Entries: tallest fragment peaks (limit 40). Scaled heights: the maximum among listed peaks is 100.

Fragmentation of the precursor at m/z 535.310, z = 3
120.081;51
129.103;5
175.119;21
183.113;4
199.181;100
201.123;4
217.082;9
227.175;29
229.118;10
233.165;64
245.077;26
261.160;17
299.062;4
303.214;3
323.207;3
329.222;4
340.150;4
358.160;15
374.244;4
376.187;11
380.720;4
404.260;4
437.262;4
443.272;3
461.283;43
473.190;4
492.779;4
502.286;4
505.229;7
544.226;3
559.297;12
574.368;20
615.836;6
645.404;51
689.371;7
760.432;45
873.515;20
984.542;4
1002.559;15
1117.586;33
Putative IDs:
- IIFIDELDAIGTKR, good
Modifications: none
Theoretical neutral mass: 1602.8981 Da
Share of listed intensity explained: 96%
Bonds covered: 12 of 13
From protein: 26S proteasome regulatory subunit 6A (PSMC3, P17980)
Protein positions: 282-295
Order taken from the database: none
Ion assignments: y1 at 175.119 | y2 at 303.214 | y3 at 404.260 | y4 at 461.283 | y5 at 574.368 | y6 at 645.404 | y6++ at 323.207 | y7 at 760.432 | y7++ at 380.720 | y8 at 873.515 | y8++ at 437.262 | y9 at 1002.559 | y10 at 1117.586 | y10++ at 559.297 | y11++ at 615.836 | y12++ at 689.371 | b2 at 227.175 | b3 at 374.244 | y4-H2O at 443.272 | y9-H2O at 984.542 | y9-H2O++ at 492.779 | a2 at 199.181 | int ID-CO at 201.123 | int DE-CO at 217.082 | int ID at 229.118 | int IF-CO at 233.165 | int DE at 245.077 | int IF at 261.160 | int IDE-H2O at 340.150 | int IDE at 358.160 | int FID at 376.187 | int DELD at 473.190 | int FIDE at 505.229 | imm. F at 120.081

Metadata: Taxon: Homo sapiens. The fragmentation method was HCD.